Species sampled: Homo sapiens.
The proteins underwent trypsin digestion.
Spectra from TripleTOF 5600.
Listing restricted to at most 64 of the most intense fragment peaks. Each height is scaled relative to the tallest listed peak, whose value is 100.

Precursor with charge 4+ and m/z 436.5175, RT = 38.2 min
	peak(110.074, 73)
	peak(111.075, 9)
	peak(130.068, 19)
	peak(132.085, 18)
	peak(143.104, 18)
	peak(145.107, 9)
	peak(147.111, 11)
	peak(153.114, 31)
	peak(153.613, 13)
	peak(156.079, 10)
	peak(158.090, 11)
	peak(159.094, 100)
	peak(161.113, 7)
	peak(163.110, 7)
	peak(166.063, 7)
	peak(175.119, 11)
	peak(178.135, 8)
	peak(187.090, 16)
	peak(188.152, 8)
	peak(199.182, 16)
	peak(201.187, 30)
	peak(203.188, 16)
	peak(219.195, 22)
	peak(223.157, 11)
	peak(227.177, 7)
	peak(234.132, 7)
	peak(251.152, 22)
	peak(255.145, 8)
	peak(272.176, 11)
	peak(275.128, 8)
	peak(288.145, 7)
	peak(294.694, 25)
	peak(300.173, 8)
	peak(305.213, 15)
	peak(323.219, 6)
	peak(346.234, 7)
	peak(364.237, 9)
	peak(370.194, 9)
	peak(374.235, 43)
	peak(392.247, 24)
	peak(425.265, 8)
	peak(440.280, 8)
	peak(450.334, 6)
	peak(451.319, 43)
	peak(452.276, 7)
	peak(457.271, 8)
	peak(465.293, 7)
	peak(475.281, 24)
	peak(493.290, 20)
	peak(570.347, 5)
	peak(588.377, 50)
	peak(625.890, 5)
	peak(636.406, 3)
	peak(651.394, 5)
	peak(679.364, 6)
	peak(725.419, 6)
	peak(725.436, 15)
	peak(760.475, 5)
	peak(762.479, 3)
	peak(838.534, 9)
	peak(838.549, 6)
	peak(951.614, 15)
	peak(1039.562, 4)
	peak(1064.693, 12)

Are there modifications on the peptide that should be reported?
Yes. Reportable: an iTRAQ 8-plex tag on the N-terminus and an iTRAQ 8-plex tag on K9.

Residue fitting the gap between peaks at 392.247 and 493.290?
The two peaks differ by 101.043; this matches threonine (T), residue mass 101.048.

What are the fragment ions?
ion	m/z
immonium H	110.074
immonium W	159.094
int LI-CO	199.182
int LH-CO	223.157
int LI	227.177
int LH	251.152
int WL-CO	272.176
int HH	275.128
y2²⁺	294.694
int WL	300.173
intact tag	305.213
int ILH	364.237
b1	392.247
y1	451.319
a2	465.293
b2-H2O	475.281
b2	493.290
y2	588.377
y7²⁺	625.890
b3	679.364
y3	725.436
y4	838.534
y5	951.614
y6	1064.693

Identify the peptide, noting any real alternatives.
[+304.2054]-STWLILHHK[+304.2054], probability 99%

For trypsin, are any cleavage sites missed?
The peptide contains none.

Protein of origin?
Cytochrome b5 (CYB5A, P00167), residues 25 to 33.

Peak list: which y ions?
y1, y2, y3, y4, y5, y6 and y7.

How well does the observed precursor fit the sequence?
From the calculated m/z, 436.5186, an error of -2.5 ppm follows.